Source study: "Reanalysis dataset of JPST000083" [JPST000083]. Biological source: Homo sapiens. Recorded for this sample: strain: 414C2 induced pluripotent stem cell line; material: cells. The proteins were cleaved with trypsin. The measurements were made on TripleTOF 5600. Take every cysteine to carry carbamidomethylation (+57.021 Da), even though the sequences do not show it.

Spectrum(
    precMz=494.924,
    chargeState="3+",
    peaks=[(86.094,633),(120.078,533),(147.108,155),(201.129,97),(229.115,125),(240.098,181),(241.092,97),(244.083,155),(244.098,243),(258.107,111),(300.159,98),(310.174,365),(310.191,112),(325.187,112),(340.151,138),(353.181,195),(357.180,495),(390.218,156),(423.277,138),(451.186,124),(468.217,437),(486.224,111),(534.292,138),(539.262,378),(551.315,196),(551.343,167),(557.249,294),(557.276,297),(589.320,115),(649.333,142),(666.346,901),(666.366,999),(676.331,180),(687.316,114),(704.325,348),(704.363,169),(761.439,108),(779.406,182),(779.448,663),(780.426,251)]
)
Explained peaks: immonium L/I 86.094 | immonium F 120.078 | LD internal 229.115 | b2-H2O 240.098 | b2 258.107 | y2 310.174 | b3-H2O 353.181 | y6 2+ 390.218 | b4-H2O 468.217 | b4 486.224 | y4-NH3 534.292 | y4 551.315 | b5 557.249 | y5 666.346 | a6 676.331 | b6 704.325
Rank 1: EQLDAFIDQLYK
Conf.: high
Mods: none | Formula: C68H103N15O22 | Theoretical neutral mass: 1481.7402 Da | Matched intensity: 47% | Protein match: Protein-lysine N-trimethyltransferase SMYD5 (SMYD5, Q6GMV2) | Species: Homo sapiens | Observed mass: 1481.750 Da | Order not fixed by the main ion series: E1-Q2, L3-D4, Q9-L10, Y11-K12